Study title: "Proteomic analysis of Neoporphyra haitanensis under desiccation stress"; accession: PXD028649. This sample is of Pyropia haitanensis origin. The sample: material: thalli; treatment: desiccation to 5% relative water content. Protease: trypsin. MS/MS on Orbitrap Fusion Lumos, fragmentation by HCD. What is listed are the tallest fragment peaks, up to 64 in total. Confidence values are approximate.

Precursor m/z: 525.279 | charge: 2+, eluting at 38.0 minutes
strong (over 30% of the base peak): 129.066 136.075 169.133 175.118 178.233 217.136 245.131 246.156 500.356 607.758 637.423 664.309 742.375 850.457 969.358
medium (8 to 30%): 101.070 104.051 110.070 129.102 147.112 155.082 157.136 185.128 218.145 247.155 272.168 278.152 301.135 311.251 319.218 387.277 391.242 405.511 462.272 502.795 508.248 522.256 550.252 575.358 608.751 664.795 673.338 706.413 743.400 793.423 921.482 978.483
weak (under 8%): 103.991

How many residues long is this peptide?
A total of 11 residues.

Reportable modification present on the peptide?
Modifications to report: none.

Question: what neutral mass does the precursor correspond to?
The value is 1048.543 Da, the product of (m/z − 1.00728) and 2.

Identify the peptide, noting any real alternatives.
AGAGSMIALMK
Conf.: confident
Other possibilities: none

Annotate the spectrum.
{"101.070": "a2", "104.051": "imm M", "129.066": "b2", "129.102": "y1-H2O", "147.112": "y1", "278.152": "y2", "391.242": "y3", "462.272": "y4", "575.358": "y5", "706.413": "y6", "793.423": "y7", "850.457": "y8", "921.482": "y9"}

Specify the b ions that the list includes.
b2.

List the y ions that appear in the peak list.
y1, y2, y3, y4, y5, y6, y7, y8 and y9.